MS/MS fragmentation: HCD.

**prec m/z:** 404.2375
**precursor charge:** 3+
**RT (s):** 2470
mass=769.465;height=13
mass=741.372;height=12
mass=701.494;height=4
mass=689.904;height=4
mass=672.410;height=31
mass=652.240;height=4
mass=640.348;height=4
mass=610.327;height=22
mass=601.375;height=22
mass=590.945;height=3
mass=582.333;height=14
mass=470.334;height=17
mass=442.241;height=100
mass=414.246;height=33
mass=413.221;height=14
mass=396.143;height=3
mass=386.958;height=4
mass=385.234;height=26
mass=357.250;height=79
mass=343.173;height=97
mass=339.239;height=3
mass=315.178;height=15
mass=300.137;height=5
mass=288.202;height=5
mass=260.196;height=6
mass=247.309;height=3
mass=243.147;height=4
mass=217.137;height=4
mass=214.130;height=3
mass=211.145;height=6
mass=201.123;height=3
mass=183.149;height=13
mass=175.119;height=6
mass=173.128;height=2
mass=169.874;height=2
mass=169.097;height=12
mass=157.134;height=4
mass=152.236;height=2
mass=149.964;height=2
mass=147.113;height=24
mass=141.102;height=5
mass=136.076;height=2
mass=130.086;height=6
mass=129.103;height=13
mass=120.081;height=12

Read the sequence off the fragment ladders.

The precursor at m/z 404.2375, charge 3+, has a neutral mass of 1209.691 Da.

The y series goes from the C-terminus, and its starting value is water plus a proton (19.018):
y1 147.113: +128.095 = K
y2 260.196: +113.083 = L/I
y3 357.250: +97.054 = P
y4 470.334: +113.084 = L/I
y5 601.375: +131.041 = M
y6 672.410: +71.035 = A
y7 769.465: +97.055 = P
From the last y ion to the intact peptide (MH+): 441.23 = a gap of unknown composition

b series, read from the N-terminus, starting from a proton (1.007):
b2 214.130: +213.123 = a gap that could be G + R, or N + V
b3 343.173: +129.043 = E
b4 442.241: +99.068 = V
b6 610.327: +168.086 = a gap that could be A + P
b7 741.372: +131.045 = M

That gives [gap 213.123]EVPAMLPLK; these steps do not settle the rest. L = Leu or Ile.

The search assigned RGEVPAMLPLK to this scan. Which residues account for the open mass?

213.123: RG, 213.123 by calculation
Its calculated mass is 1209.690 Da, and the precursor gives 1209.691.

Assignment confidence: 0.99
Identified fragments:
129.103	y1-H2O
130.086	y1-NH3
141.102	int. PA-CO
147.113	y1
169.097	int. PA
183.149	int. LP-CO
211.145	int. LP
214.130	b2
260.196	y2
300.137	int. PAM
315.178	a3
339.239	y3-H2O
343.173	b3
357.250	y3
385.234	y7++
413.221	int. PAML
414.246	a4
442.241	b4
470.334	y4
582.333	a6
601.375	y5
610.327	b6
672.410	y6
741.372	b7
769.465	y7